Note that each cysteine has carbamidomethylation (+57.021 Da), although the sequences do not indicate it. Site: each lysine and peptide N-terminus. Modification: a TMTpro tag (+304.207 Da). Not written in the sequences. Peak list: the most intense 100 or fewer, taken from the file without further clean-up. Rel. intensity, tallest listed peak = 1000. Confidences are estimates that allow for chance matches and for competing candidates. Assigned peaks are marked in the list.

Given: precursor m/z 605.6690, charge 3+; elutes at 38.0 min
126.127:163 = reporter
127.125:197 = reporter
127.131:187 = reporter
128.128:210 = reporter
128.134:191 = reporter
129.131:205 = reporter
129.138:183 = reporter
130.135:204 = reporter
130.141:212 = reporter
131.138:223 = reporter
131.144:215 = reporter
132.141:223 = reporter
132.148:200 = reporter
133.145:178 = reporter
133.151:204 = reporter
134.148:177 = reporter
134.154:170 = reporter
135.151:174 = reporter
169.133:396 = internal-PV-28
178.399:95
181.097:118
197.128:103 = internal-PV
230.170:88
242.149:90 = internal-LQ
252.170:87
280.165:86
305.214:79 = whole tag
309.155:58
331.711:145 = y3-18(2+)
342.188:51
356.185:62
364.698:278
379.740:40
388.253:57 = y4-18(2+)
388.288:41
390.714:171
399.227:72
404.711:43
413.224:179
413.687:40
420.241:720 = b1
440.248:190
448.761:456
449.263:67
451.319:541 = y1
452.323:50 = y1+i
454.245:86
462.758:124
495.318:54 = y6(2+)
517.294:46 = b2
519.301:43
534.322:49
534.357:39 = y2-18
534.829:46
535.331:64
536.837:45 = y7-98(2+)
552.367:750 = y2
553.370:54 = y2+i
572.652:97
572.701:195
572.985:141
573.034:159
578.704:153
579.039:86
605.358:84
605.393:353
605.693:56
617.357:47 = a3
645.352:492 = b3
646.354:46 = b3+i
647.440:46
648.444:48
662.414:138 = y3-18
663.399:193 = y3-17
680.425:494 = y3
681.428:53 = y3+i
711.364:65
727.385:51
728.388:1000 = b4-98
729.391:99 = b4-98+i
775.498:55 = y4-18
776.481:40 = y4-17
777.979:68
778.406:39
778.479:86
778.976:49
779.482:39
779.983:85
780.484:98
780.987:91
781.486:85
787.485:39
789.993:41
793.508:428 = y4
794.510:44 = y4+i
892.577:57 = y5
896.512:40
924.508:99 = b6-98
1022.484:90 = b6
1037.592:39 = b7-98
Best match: DPQT(+79.97)PVLQTK 99%
Precursor error: +0.9 ppm; Backbone bonds with an ion: 9 of 9; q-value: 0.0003; From protein: Targeting protein for Xklp2 (TPX2, Q9ULW0); Protein positions: 366-375; Observed mass: 1813.985 Da

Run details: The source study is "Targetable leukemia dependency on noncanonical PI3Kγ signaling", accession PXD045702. Biological source: Homo sapiens. Experimental condition: extract: phosphopeptide enrichment (Fe-NTA). Proteins were subjected to digestion with trypsin. Tandem mass spectra were obtained on Orbitrap Fusion Lumos by means of HCD fragmentation.